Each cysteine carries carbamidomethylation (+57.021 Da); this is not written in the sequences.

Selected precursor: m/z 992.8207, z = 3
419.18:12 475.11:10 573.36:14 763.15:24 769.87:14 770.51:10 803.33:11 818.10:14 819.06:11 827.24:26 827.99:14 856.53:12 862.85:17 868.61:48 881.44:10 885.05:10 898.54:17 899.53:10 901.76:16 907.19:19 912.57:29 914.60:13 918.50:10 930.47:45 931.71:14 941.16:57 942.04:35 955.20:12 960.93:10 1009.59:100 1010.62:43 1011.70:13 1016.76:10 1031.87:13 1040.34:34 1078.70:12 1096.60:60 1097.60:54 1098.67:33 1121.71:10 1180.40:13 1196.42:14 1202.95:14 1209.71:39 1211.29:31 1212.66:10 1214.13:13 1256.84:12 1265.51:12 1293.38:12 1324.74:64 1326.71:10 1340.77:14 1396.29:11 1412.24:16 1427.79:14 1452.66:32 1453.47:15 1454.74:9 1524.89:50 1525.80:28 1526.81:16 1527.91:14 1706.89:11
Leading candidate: GMADQD[-18.0106]GLKPTIDKPSEDSPPLEMLGPR
Posterior probability: 15%
Could also be: GMAD[-18.0106]QDGLKPTIDKPSEDSPPLEMLGPR, probability 15%; GMADQDGLKPTID[-18.0106]KPSEDSPPLEMLGPR, probability 5%; anything else, probability 65%
Observed mass: 2975.440 Da
Matched peaks (first sequence):
1009.59,y9
1324.74,b13 or b25 2+
1096.60,b11 or y10
941.16,y17 2+ or b18 2+
1524.89,y14
868.61,y24 3+
930.47,y26 3+
1010.62,y9 isotope
1209.71,b12
1040.34,y19 2+
1452.66,b14
912.57,y8
1525.80,y14 isotope
827.24,y15 2+
763.15,y14 2+
898.54,b9
1453.47,b14 isotope
818.10,y15-H2O 2+
1427.79,y13
1340.77,y12
1202.95,b23 2+
573.36,y5
1078.70,y10-H2O or b11-H2O
899.53,b9 isotope
770.51,b8
881.44,b9-NH3

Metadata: Biological source: Homo sapiens. Conditions of this sample: material: blood plasma, immunodepleted of 14 abundant proteins. Protease for the digest: trypsin. Mass spectrometer LTQ Orbitrap Elite, fragmentation CID. The fragment scans are low resolution (about ±0.5 m/z).